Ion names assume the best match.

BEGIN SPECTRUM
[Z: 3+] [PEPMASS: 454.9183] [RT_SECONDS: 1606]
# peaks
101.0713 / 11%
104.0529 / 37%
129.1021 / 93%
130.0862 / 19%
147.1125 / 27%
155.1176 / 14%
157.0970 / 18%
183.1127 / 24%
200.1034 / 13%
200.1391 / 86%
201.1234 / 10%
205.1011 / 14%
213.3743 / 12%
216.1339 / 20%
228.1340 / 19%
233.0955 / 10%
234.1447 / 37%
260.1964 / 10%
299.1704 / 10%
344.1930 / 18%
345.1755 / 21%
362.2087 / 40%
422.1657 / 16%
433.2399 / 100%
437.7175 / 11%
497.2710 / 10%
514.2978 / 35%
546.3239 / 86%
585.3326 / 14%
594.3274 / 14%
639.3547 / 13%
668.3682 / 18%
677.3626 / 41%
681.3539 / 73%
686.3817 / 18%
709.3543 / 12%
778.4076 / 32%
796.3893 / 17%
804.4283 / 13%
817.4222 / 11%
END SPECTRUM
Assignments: 147.11 y1, 234.14 y2, 433.24 y4, 546.32 y5, 677.36 y6, 778.41 y7, 216.13 b2, 514.30 b5, 585.33 b6, 686.38 b7, 817.42 b8, 129.10 y1-H2O, 130.09 y1-NH3, 344.19 y3-H2O, 345.18 y3-NH3, 497.27 b5-NH3, 668.37 b7-H2O, 200.10 internal AQ, 200.14 internal IN-CO, 205.10 internal TM-CO, 228.13 internal IN, 233.10 internal TM, 299.17 internal INA, 101.07 imm(Q), 104.05 imm(M)
Top candidate: SKINAATMIAQSK (confidence 0.99)
Monoisotopic mass: 1361.7337 Da; Share of listed intensity explained: 73%; Residues the ladder does not order: S1-K2, I3-A5, A10-Q11

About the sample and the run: The origin of the sample is Maribacter sp. MAR_2009_72. Recorded for this sample: strain: MAR_2009_72 (DSM 29384); material: cells; medium: HaHa_100V with 0.3 g/L casamino acids; treatment: galactose; dose: 2 g/L; time: harvest at OD600 0.25. Cleavage enzyme: trypsin. The spectra come from Q Exactive HF, and fragmentation was by HCD.